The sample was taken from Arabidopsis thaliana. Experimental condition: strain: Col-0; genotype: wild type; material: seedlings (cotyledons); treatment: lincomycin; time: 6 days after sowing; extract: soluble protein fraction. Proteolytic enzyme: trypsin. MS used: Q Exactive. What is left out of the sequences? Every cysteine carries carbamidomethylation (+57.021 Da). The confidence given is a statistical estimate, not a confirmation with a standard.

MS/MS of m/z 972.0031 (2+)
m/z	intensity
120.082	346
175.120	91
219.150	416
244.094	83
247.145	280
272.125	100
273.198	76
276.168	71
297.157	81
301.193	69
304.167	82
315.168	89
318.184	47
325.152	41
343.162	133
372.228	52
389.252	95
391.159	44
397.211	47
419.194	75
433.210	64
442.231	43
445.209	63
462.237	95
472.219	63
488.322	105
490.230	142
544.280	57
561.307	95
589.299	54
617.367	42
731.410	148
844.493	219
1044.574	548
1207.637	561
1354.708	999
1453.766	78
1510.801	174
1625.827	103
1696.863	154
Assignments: y11 at 1354.708, y10 at 1207.637, y9 at 1044.574, a2 at 219.150, immonium F at 120.082, b2 at 247.145, y7 at 844.493, y13 at 1510.801, y15 at 1696.863, y6 at 731.410, b5 at 490.230, internal-NEV at 343.162, y4 at 488.322, y14 at 1625.827, internal-DGV at 272.125, a5 at 462.237, y3 at 389.252, a6 at 561.307, y1 at 175.120, internal-NE at 244.094, internal-GVF at 304.167, y12 at 1453.766, internal-DGVF at 419.194, y2 at 276.168, b4 at 433.210, b5-H2O at 472.219, b6 at 589.299, y3-NH3 at 372.228, b3 at 318.184, y5 at 617.367, internal-NEV-H2O at 325.152
Ranked matches:
* FVADGVFYAELNEVLTR [99%]
Chemical formula: C90H135N21O27
Calculated mass: 1941.9836 Da
Error: +4.1 ppm
Backbone bonds with an ion: 14 of 16
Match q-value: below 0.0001
Precursor neutral mass: 1941.992 Da
Stretches of unproven order: F1-V2, A9-E10